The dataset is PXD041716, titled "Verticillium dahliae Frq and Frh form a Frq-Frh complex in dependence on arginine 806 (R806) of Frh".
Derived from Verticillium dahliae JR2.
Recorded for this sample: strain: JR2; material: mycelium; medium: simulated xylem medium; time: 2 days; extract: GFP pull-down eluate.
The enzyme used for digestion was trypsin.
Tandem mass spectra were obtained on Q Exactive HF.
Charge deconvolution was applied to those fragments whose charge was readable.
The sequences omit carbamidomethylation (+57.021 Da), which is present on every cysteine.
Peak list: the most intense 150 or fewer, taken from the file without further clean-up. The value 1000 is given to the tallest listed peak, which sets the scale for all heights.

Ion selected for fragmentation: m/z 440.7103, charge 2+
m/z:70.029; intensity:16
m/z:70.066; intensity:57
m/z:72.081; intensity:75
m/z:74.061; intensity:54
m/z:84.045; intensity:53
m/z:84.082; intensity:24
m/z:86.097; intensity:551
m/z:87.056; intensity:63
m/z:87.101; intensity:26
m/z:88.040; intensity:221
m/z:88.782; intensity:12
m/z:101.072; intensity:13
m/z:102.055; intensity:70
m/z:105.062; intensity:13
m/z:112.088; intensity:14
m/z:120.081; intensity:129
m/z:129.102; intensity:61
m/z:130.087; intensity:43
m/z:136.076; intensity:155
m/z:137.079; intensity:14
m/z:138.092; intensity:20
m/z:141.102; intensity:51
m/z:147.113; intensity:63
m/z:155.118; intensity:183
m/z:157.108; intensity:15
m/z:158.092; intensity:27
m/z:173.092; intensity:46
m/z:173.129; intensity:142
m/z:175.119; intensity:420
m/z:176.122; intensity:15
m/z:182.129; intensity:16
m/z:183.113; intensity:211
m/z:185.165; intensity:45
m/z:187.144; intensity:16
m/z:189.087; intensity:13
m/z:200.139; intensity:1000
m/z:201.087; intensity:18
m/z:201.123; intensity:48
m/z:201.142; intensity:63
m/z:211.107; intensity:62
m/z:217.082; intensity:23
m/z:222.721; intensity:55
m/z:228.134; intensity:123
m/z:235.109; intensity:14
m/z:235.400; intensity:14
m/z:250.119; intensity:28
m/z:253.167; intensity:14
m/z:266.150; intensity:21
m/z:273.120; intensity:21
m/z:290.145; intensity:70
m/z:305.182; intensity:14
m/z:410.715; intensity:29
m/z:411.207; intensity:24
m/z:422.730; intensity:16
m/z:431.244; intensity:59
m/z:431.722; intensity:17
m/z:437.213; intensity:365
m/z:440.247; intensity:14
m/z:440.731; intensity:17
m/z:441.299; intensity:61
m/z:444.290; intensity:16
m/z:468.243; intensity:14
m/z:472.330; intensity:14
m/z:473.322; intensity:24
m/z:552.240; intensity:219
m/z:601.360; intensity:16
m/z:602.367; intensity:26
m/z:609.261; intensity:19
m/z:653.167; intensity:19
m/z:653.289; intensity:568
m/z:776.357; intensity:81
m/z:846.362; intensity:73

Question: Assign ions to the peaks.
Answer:
- 74.061: imm. T
- 86.097: imm. L/I
- 87.056: a1
- 87.101: imm. L/I iso1
- 88.040: imm. D
- 112.088: imm. R-17
- 120.081: imm. F
- 157.108: y1-18
- 158.092: y1-17
- 175.119: y1
- 176.122: y1 iso1
- 189.087: internal TD-28
- 200.139: a2
- 201.142: a2 iso1
- 211.107: b2-17
- 217.082: internal TD
- 228.134: b2
- 273.120: y2-17
- 290.145: y2
- 437.213: y3
- 552.240: y4
- 653.289: y5

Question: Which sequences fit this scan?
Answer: NLTDFDR
Reliability: confident

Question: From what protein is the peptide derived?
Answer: Large ribosomal subunit protein eL14 domain-containing protein (BJF96_g8771, A0A2J8E1S0), residues 116 to 122.